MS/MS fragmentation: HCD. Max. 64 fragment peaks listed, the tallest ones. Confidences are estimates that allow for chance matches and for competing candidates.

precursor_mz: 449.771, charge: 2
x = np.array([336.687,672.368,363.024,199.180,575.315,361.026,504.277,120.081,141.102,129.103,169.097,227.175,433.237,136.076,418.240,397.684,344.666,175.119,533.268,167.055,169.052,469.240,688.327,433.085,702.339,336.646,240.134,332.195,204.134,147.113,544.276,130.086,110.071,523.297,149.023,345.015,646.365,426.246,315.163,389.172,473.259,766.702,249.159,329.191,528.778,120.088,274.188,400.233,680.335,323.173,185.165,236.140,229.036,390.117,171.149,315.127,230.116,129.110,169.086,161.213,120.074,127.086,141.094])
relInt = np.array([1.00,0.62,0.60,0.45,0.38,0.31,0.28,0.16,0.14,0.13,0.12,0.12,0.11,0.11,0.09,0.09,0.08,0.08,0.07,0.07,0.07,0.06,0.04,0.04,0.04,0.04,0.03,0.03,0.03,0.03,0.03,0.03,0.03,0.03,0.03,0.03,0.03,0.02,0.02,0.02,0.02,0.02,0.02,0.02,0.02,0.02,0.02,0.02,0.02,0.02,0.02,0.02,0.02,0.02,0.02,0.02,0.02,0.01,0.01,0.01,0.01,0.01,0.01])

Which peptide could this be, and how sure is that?
LLPAATQGK 0.99

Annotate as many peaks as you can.
mz,ion
147.113,y1
204.134,y2
332.195,y3
433.237,y4
504.277,y5
575.315,y6
672.368,y7
336.687,y7^2
227.175,b2
129.103,y1-H2O
130.086,y1-NH3
315.163,y3-NH3
199.180,a2
141.102,int. PA-CO
169.097,int. PA
240.134,int. PAA
469.240,int. PAATQ

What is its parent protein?
T-cell surface glycoprotein CD4 (CD4, P01730), residues 18 to 26.

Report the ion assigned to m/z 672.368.
Identity of m/z 672.368: y7 - the last 7 residues (PAATQGK), charge 1+.

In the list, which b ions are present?
b2.

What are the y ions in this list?
y1, y2, y3, y4, y5, y6 and y7.